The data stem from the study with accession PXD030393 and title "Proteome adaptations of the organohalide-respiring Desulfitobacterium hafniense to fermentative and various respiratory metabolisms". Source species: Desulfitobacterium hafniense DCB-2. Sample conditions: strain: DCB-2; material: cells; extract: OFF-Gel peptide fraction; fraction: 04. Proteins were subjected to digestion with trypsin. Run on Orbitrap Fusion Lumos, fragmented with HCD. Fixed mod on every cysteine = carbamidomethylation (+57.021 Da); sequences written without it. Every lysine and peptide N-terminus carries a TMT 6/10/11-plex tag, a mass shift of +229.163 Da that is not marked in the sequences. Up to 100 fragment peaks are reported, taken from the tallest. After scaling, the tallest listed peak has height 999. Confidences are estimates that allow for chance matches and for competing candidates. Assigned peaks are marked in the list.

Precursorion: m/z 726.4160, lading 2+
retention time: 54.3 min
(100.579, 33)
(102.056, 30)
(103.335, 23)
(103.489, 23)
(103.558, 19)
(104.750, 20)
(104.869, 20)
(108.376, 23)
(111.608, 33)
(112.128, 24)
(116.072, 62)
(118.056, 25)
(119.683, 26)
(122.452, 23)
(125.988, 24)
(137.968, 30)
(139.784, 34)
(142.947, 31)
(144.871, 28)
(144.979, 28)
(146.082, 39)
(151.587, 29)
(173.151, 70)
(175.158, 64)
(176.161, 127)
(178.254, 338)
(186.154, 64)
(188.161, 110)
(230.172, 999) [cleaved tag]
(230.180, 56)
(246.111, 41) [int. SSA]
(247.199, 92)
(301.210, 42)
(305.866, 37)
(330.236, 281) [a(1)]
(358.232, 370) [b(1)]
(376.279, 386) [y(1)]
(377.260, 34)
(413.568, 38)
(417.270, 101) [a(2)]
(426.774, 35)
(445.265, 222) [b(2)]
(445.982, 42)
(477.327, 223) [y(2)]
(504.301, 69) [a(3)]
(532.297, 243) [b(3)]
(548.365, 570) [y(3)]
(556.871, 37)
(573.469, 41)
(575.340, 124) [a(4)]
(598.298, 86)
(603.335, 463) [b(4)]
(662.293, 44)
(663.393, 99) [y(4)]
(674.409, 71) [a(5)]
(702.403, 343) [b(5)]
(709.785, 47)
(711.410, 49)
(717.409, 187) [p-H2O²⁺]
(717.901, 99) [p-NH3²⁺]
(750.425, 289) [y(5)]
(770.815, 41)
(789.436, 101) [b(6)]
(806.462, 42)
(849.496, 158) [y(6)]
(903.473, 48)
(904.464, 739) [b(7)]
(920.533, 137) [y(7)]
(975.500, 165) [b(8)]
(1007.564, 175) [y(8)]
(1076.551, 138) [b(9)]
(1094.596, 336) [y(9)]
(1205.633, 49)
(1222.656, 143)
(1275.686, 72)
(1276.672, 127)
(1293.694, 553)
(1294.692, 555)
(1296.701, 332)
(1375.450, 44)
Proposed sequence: QSSAVSDATK
Confidence: confident
Mods: only the fixed ones; Chemical formula: C55[13C]8H108N14[15N]2O22; Error: +9.7 ppm; Matched intensity: 64%; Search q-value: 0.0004; Species: Desulfitobacterium hafniense; Measured neutral mass: 1450.817 Da; Residues whose order the peaks leave open: none